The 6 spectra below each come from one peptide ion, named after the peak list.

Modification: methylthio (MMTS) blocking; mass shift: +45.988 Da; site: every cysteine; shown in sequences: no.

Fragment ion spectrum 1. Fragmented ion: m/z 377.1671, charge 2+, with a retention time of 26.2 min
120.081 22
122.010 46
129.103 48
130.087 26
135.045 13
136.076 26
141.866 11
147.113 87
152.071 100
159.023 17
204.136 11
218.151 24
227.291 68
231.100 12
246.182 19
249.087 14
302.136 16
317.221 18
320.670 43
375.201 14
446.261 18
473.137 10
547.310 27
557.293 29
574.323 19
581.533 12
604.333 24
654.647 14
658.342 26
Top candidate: CGTEAVK
How sure: very strong
Formula: C29H52N8O11S2
Explained intensity: 40%
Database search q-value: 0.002
Peak labels: 122.010: a(1); 129.103: y(1)-H2O; 130.087: y(1)-NH3; 147.113: y(1); 246.182: y(2); 302.136: internal-TEA; 317.221: y(3); 446.261: y(4); 547.310: y(5); 604.333: y(6)

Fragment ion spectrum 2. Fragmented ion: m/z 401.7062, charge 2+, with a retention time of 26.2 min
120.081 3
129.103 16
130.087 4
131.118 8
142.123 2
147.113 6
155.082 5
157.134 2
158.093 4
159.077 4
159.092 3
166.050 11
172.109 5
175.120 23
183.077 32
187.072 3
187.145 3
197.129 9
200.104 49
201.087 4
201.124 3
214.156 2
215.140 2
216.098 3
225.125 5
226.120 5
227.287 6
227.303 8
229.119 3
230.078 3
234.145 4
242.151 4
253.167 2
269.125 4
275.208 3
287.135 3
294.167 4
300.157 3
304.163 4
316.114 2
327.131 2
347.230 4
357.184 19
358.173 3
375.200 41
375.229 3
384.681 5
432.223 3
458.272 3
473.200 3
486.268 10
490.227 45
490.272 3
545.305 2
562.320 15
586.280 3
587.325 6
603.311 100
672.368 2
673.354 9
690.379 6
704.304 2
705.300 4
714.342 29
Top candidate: AQLDAER
How sure: strong
Formula: C32H55N11O13
Explained intensity: 63%
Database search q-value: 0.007
Peak labels: 158.093: y(1)-NH3; 159.077: internal-DA-CO; 172.109: a(2); 175.120: y(1); 183.077: b(2)-NH3; 187.072: internal-DA; 200.104: b(2); 201.087: internal-AE; 201.124: internal-LD-CO; 214.156: internal-QL-CO; 229.119: internal-LD; 242.151: internal-QL; 287.135: y(2)-NH3; 300.157: internal-LDA; 304.163: y(2); 316.114: internal-DAE; 358.173: y(3)-NH3; 375.200: y(3); 473.200: y(4)-NH3; 490.227: y(4); 586.280: y(5)-NH3; 603.311: y(5); 714.342: y(6)-NH3

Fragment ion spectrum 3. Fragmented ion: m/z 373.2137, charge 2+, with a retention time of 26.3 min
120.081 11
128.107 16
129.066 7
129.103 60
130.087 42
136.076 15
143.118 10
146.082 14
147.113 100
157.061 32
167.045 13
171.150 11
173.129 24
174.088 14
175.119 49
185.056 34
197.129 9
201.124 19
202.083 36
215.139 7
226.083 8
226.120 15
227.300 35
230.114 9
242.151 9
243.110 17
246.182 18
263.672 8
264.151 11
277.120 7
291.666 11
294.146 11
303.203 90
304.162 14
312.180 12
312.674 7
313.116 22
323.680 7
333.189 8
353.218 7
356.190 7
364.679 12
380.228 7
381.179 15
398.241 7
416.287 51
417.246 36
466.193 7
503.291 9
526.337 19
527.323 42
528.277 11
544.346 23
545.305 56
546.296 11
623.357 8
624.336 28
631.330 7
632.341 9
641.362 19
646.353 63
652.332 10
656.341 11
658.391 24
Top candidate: SNQLGVK
How sure: very strong
Formula: C31H56N10O11
Explained intensity: 43%
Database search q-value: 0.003
Peak labels: 129.103: y(1)-H2O; 130.087: y(1)-NH3; 147.113: y(1); 174.088: a(2); 185.056: b(2)-NH3; 202.083: b(2); 246.182: y(2); 303.203: y(3); 313.116: b(3)-NH3; 398.241: internal-QLGV; 416.287: y(4); 527.323: y(5)-NH3; 544.346: y(5); 641.362: y(6)-NH3; 658.391: y(6)

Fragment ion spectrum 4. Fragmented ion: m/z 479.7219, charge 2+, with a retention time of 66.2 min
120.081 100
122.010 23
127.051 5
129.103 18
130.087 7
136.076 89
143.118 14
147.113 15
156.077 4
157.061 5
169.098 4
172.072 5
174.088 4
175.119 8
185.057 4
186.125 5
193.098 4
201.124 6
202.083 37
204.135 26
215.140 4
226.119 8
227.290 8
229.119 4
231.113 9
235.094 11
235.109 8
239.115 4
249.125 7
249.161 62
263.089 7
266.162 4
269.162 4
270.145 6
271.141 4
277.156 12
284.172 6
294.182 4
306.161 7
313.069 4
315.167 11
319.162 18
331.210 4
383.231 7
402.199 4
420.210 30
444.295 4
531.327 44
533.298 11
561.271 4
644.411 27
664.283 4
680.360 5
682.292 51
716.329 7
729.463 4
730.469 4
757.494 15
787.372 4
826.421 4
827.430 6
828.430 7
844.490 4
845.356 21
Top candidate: LYCITDGK
How sure: very strong
Formula: C41H67N9O13S2
Explained intensity: 46%
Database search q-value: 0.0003
Peak labels: 129.103: y(1)-H2O; 130.087: y(1)-NH3; 136.076: imm. Y; 147.113: y(1); 186.125: y(2)-H2O; 204.135: y(2); 215.140: internal-IT; 235.094: internal-CI-CO; 249.161: a(2); 263.089: internal-CI; 277.156: b(2); 313.069: internal-YC; 319.162: y(3); 402.199: y(4)-H2O; 420.210: y(4); 533.298: y(5); 664.283: y(6)-H2O; 682.292: y(6); 845.356: y(7)

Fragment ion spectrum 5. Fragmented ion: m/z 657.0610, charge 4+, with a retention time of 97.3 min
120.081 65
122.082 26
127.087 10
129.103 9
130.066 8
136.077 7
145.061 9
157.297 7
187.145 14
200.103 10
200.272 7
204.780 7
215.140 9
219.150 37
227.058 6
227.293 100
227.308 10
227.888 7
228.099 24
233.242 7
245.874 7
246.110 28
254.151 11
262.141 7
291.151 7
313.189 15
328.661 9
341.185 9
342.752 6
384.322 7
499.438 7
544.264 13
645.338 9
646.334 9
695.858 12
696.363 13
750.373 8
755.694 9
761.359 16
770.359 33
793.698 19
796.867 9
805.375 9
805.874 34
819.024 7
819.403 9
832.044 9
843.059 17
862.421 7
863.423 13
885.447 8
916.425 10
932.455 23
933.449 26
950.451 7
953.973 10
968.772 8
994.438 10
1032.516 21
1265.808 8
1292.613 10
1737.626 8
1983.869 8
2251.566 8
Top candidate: VFNDNEHNGVLEVAHSMVEELDK
How sure: strong
Formula: C112H173N31O40S
Explained intensity: 28%
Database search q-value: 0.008
Peak labels: 120.081: imm. F; 129.103: y(1)-H2O; 219.150: a(2); 262.141: y(2); 544.264: y(9)²⁺; 750.373: y(13)²⁺; 755.694: y(20)³⁺; 761.359: b(14)-NH3²⁺; 793.698: y(21)³⁺; 819.403: y(15)-H2O²⁺; 863.423: y(7); 885.447: y(16)²⁺; 932.455: y(8)-H2O; 950.451: y(8); 953.973: y(17)²⁺

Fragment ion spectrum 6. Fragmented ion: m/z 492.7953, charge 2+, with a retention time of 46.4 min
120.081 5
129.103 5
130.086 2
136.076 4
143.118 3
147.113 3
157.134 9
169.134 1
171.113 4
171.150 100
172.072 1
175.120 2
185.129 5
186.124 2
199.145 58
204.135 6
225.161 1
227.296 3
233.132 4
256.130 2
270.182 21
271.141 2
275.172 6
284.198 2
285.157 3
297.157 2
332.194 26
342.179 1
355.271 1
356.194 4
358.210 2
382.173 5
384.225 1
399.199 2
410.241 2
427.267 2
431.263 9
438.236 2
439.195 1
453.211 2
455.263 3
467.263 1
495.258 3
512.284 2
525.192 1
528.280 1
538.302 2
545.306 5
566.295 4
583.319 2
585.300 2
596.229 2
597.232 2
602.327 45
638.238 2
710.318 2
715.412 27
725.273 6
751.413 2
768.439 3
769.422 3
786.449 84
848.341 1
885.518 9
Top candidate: VGLIGVNGAGK
How sure: strong
Also possible: VGLIGNVGAGK - very weak
The peaks leave doubt about the order of one residue pair.
Formula: C43H77N13O13
Explained intensity: 31%
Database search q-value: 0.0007
Peak labels, taking the likeliest candidate: 129.103: a(2); 130.086: y(1)-NH3; 147.113: y(1); 186.124: y(2)-H2O; 204.135: y(2); 270.182: b(3); 271.141: internal-GVN; 275.172: y(3); 284.198: internal-GLI; 332.194: y(4); 342.179: internal-VNGA; 358.210: y(8)²⁺; 384.225: internal-IGVN; 528.280: y(6)-NH3; 545.306: y(6); 585.300: y(7)-NH3; 602.327: y(7); 715.412: y(8); 885.518: y(10)

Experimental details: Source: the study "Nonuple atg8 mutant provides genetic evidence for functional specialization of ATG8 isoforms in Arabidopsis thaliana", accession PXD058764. The origin of the sample is Arabidopsis thaliana. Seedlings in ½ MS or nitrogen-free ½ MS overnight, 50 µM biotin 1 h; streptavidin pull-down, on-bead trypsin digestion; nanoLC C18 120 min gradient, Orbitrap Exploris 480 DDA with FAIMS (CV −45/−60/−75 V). Sample details: strain: Col-0; material: seedlings, 7-day-old; extract: streptavidin pull-down of biotinylated proteins, on-bead trypsin digest. Cleaved with trypsin. Acquisition details: instrument Orbitrap Exploris 480, fragmentation HCD.